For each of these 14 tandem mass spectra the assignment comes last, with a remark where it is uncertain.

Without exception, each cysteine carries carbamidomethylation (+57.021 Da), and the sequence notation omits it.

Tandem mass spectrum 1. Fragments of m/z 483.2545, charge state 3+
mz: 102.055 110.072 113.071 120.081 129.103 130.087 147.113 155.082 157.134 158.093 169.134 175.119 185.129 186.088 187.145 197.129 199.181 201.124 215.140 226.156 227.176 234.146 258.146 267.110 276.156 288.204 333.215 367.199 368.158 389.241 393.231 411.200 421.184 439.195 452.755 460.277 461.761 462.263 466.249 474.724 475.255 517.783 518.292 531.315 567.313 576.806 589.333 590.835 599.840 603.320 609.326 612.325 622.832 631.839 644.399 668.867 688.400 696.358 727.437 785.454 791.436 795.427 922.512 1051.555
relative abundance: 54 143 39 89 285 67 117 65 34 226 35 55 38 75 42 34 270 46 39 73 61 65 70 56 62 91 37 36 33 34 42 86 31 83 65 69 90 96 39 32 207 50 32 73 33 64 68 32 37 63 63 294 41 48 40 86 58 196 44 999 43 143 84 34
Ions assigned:
y1: 147.11
y2: 234.15
y6: 785.45
y6^2: 393.23
y8^2: 531.32
b8: 1051.56
y1-H2O: 129.10
y1-NH3: 130.09
imm(E): 102.06
imm(F): 120.08
Rank 1: (+42.01)-NTEYIFKIYSK, very high
Order taken from the database: N1-E3, Y4-I5, F6-I8

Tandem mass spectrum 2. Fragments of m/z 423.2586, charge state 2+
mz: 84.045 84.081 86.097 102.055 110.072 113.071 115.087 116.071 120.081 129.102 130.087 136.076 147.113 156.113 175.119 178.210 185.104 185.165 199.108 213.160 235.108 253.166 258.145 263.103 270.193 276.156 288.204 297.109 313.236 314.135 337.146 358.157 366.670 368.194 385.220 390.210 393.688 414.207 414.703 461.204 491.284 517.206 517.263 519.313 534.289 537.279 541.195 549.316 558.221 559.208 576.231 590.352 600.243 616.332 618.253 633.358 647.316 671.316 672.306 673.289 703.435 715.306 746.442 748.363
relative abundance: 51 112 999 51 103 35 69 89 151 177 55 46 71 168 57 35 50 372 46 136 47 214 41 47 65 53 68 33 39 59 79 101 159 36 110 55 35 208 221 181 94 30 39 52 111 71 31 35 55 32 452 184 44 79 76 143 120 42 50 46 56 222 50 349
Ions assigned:
y1: 147.11
y2: 276.16
y4: 491.28
y5: 590.35
y6: 703.44
y1-H2O: 129.10
y1-NH3: 130.09
y2-H2O: 258.15
imm(E-H2O): 84.05
imm(K-NH3): 84.08
imm(L/I): 86.10
imm(E): 102.06
Rank 1: (+42.01)-VLVSKEK at M+1, high
Taxon: Borreliella burgdorferi
Order taken from the database: S4-K5

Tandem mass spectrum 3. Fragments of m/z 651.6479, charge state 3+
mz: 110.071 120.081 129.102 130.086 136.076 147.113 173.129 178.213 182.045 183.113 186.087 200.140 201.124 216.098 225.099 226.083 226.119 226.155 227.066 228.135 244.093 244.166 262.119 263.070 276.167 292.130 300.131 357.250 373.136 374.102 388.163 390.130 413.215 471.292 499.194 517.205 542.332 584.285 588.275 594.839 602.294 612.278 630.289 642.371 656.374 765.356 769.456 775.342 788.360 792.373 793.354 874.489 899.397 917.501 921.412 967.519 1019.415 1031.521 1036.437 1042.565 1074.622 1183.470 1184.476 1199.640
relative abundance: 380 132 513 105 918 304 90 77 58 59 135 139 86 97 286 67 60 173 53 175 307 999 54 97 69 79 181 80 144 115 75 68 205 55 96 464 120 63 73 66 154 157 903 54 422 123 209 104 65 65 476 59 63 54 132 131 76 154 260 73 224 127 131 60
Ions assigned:
y1: 147.11
y2: 244.17
y3: 357.25
y4: 471.29
y5: 542.33
y6: 656.37
y7: 769.46
y9: 1031.52
b2: 225.10
b3: 388.16
b4: 517.21
b5: 630.29
b6: 793.35
b7: 921.41
b8: 1036.44
b9: 1183.47
y1-H2O: 129.10
y1-NH3: 130.09
y2-H2O: 226.16
y9-CH4SO: 967.52
b4-H2O: 499.19
b5-H2O: 612.28
b6-H2O: 775.34
b8-NH3: 1019.42
a5: 602.29
a6: 765.36
internal-NA: 186.09
internal-IN-CO: 200.14
internal-QD-CO: 216.10
internal-IN: 228.14
internal-QD: 244.09
internal-DM(+15.99): 263.07
internal-YQ: 292.13
internal-NAN: 300.13
internal-INAN: 413.22
imm(H): 110.07
imm(Y): 136.08
b9+i: 1184.48
Rank 1: HSYELYQDM(+15.99)INANIPK at M+1, very high
Order taken from the database: H1-S2

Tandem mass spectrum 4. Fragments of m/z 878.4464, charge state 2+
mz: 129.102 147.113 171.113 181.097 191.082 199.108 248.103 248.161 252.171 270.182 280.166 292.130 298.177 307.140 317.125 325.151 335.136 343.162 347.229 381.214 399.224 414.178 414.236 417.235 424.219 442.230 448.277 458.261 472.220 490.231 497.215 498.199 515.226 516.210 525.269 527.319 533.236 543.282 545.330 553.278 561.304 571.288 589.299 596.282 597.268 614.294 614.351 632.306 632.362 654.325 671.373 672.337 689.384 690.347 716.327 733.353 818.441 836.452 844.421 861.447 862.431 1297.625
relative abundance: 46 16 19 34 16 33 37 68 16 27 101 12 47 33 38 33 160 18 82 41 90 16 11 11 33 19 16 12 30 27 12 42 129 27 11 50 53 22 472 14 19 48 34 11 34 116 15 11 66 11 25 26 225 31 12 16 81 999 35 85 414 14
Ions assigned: none
Rank 1: unassigned

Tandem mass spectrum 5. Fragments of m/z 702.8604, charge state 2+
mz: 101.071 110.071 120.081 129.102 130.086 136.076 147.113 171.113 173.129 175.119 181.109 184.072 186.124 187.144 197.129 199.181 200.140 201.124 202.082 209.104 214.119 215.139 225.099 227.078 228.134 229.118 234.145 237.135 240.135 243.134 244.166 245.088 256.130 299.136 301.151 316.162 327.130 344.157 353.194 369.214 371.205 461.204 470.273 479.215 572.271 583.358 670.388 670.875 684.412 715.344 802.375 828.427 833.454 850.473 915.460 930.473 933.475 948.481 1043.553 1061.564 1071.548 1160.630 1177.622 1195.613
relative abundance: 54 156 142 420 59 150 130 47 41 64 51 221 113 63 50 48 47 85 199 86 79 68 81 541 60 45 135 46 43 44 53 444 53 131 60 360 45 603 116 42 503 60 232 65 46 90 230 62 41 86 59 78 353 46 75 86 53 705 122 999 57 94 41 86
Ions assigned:
y1: 147.11
y2: 234.15
y3: 371.21
y4: 470.27
y5: 583.36
y6: 670.39
y7: 833.45
y8: 948.48
y9: 1061.56
y10: 1160.63
y1-H2O: 129.10
y1-NH3: 130.09
y3-H2O: 353.19
y8-H2O: 930.47
y9-H2O: 1043.55
internal-SI-CO: 173.13
internal-SI: 201.12
internal-HS: 225.10
internal-LD: 229.12
internal-VH: 237.14
internal-LDYS: 479.22
imm(H): 110.07
imm(Y): 136.08
Rank 1: (+42.01)-SN(+0.98)VLDYSIVHSK, high
Order taken from the database: S1-N2

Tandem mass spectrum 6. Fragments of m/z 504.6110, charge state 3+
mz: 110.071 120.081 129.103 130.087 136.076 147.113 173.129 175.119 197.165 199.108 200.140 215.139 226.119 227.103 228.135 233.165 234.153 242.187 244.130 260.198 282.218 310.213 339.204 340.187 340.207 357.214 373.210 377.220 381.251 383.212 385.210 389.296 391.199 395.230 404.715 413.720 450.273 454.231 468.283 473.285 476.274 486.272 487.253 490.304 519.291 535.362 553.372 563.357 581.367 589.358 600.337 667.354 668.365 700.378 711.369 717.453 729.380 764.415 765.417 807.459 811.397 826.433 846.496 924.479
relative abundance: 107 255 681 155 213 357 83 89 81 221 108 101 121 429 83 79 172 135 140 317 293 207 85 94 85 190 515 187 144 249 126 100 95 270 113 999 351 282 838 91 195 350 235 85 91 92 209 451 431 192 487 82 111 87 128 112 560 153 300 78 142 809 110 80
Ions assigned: none
Rank 1: unknown

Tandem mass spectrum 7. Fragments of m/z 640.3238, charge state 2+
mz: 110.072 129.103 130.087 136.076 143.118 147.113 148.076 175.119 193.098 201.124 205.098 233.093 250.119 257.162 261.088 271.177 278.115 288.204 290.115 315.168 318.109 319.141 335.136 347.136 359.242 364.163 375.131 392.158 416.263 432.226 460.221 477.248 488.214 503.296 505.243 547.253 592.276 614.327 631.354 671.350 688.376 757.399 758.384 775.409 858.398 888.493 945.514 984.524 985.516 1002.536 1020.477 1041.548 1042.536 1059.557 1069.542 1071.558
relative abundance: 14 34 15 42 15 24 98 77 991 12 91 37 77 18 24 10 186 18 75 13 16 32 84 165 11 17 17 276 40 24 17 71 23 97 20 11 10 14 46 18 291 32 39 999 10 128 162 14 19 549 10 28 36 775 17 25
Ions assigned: none
Rank 1: unknown

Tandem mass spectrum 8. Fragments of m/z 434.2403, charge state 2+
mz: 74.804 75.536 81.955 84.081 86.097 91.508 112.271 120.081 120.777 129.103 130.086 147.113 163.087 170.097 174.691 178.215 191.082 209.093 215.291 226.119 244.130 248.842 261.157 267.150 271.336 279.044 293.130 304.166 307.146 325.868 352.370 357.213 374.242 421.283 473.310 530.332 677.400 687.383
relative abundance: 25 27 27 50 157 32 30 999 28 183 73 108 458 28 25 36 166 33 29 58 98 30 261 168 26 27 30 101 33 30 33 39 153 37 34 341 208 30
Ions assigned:
y1: 147.11
y2: 261.16
y3: 374.24
y4: 473.31
y5: 530.33
y6: 677.40
y1-H2O: 129.10
y1-NH3: 130.09
y2-NH3: 244.13
y3-NH3: 357.21
internal-FGV: 304.17
imm(K-NH3): 84.08
imm(L/I): 86.10
imm(F): 120.08
Rank 1: (+42.01)-FFGVINK at M+1, high
Order taken from the database: none

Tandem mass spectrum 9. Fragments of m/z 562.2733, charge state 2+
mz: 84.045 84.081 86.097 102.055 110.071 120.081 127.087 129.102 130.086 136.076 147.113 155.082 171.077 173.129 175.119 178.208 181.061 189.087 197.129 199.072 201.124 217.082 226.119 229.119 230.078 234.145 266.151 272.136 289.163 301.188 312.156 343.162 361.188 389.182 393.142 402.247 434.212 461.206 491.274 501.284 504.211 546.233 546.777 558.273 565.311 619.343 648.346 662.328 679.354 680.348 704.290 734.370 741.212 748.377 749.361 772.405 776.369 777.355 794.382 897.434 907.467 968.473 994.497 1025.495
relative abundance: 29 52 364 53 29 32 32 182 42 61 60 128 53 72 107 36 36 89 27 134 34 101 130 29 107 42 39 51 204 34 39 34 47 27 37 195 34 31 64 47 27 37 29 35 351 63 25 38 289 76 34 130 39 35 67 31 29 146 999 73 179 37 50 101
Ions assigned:
y1: 147.11
y2: 234.15
y6: 619.34
y7: 734.37
y8: 897.43
y9: 968.47
y10: 1025.50
b2: 155.08
b3: 226.12
b4: 389.18
b5: 504.21
y1-H2O: 129.10
y1-NH3: 130.09
a2: 127.09
a4: 361.19
imm(Q-NH3): 84.05
imm(K-NH3): 84.08
imm(L/I): 86.10
imm(Y): 136.08
Rank 1: PGAYN(+0.98)GSQLSK at M+1, high
Order taken from the database: G6-L9

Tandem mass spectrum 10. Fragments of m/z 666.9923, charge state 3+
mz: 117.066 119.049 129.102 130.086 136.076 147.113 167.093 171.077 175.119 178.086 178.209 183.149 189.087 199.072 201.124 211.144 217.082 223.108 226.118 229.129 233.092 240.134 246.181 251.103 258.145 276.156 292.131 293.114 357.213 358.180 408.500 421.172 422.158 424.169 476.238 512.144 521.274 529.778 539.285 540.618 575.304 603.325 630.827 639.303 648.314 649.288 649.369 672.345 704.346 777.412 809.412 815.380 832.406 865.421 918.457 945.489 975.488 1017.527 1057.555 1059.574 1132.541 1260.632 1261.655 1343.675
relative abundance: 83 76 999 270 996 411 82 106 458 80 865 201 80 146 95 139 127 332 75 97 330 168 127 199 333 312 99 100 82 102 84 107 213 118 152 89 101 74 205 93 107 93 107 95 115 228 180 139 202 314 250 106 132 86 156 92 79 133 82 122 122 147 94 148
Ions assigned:
y1: 147.11
y2: 276.16
y5: 575.30
y6: 704.35
y7: 832.41
y9: 1017.53
y10: 1132.54
y11^2: 630.83
y14^2: 809.41
b2: 251.10
b7: 865.42
y1-H2O: 129.10
y1-NH3: 130.09
y2-H2O: 258.15
y7-NH3: 815.38
y12-CH4SO: 1343.68
y14-CH4SO^2: 777.41
b2-H2O: 233.09
a2: 223.11
internal-PIM(+15.99): 358.18
imm(Y): 136.08
Rank 1: YSEPIM(+15.99)KDGKQEGIEEK at M+2, very high
Order taken from the database: Y1-S2, P4-M6, G9-K10, G13-E15

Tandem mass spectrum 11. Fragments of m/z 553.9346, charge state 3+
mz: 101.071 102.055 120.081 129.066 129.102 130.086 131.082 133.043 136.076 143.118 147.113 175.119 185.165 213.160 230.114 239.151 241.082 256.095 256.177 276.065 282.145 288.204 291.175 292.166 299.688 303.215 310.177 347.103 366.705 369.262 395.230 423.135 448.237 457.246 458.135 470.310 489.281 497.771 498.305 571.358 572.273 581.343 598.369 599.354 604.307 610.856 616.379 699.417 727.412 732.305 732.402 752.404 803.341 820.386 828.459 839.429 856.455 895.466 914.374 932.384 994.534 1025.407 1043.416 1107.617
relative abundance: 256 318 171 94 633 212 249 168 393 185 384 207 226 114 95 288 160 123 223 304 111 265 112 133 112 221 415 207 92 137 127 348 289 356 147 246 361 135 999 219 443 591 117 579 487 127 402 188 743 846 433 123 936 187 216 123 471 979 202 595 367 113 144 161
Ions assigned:
y1: 147.11
y2: 310.18
y3: 457.25
y4: 572.27
y5: 732.31
y6: 803.34
y7: 932.38
b2: 256.18
b3: 369.26
b4: 498.31
b5: 599.35
b6: 727.41
b7: 856.46
y1-H2O: 129.10
y1-NH3: 130.09
y2-H2O: 292.17
y7-H2O: 914.37
y8-NH3: 1043.42
b2-NH3: 239.15
b2-NH3^2: 120.08
b5-H2O: 581.34
b5-H2O^2: 291.18
b7-NH3: 839.43
a4: 470.31
a5: 571.36
a6: 699.42
a7: 828.46
internal-TQ: 230.11
internal-CD: 276.07
internal-ACD: 347.10
internal-CDF: 423.14
imm(Q): 101.07
imm(E): 102.06
imm(C(cam)): 133.04
imm(Y): 136.08
Rank 1: VRLETQEACDFYK at M+1, very high
Order taken from the database: V1-R2

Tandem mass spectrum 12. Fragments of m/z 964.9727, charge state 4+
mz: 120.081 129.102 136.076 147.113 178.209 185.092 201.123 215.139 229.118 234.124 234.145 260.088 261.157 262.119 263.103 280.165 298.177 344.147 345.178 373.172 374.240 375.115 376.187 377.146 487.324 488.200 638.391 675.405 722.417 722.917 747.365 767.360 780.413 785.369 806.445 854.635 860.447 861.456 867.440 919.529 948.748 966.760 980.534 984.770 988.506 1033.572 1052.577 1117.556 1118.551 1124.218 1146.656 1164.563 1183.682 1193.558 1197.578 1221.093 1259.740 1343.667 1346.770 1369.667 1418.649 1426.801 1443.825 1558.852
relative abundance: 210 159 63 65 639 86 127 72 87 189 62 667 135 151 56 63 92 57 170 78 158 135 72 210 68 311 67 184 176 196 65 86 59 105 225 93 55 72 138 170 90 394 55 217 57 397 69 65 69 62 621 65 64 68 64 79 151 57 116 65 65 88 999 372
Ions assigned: none
Rank 1: unknown

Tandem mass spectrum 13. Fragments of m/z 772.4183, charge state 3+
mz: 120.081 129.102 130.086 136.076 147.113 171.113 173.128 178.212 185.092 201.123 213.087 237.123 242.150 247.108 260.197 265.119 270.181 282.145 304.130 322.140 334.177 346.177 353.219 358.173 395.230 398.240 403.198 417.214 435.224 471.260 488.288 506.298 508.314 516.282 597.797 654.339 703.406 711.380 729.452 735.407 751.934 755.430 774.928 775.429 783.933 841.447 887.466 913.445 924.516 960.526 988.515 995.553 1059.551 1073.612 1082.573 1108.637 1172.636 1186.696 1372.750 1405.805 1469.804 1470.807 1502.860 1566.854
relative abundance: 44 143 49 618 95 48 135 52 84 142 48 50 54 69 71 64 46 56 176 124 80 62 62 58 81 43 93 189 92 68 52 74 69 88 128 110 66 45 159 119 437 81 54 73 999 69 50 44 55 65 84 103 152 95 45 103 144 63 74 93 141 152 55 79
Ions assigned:
y1: 147.11
y2: 260.20
y7: 887.47
y8: 988.52
y9: 1059.55
y10: 1172.64
y12: 1372.75
y13: 1469.80
y13^2: 735.41
y14: 1566.85
y14^2: 783.93
y15^2: 841.45
b2: 171.11
b3: 334.18
b4: 435.22
y1-H2O: 129.10
y1-NH3: 130.09
y8-CH4SO: 924.52
y9-CH4SO: 995.55
y10-CH4SO: 1108.64
y13-CH4SO: 1405.81
y13-CH4SO^2: 703.41
y14-CH4SO: 1502.86
y14-CH4SO^2: 751.93
y14-H2O^2: 774.93
b4-H2O: 417.21
b5-H2O: 516.28
internal-TV-CO: 173.13
internal-PS: 185.09
internal-TV: 201.12
internal-DP: 213.09
internal-YT-CO: 237.12
internal-YT-H2O: 247.11
internal-YT: 265.12
internal-PPS: 282.15
internal-GYT-H2O: 304.13
internal-GYT: 322.14
internal-PPSI: 395.23
internal-PPSII: 508.31
imm(Y): 136.08
y14-H2O^2+i: 775.43
y13+i: 1470.81
Rank 1: LGYTVVDPPSIIATHM(+15.99)TELIK at M+1, very high
Order taken from the database: L1-G2, S10-I11, H15-L19

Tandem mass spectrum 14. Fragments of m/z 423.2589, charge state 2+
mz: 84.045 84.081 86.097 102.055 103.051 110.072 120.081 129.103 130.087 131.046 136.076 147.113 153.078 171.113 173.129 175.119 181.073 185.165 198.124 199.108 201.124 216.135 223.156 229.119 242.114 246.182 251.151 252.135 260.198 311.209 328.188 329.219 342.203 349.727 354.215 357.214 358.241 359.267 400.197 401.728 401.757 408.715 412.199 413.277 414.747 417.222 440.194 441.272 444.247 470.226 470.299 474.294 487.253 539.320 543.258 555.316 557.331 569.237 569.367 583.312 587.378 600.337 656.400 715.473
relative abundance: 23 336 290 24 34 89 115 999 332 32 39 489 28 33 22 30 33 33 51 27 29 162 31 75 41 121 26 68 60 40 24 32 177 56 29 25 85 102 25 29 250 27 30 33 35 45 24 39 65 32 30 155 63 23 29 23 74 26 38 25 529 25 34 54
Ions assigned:
y1: 147.11
y2: 246.18
y3: 359.27
y4: 474.29
b4: 487.25
b5: 600.34
y1-H2O: 129.10
y1-NH3: 130.09
b3-H2O: 354.22
b4-NH3: 470.23
b5-NH3: 583.31
a2: 216.14
parent-NH3^2: 414.75
internal-N(+0.98)IV: 328.19
internal-KN(+0.98)I: 357.21
imm(K-NH3): 84.08
imm(L/I): 86.10
Rank 1: KN(+0.98)KN(+0.98)IVK, very high
Order taken from the database: K1-K3

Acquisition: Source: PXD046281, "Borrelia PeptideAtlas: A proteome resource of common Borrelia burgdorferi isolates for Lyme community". The sample was sourced from Borreliella burgdorferi. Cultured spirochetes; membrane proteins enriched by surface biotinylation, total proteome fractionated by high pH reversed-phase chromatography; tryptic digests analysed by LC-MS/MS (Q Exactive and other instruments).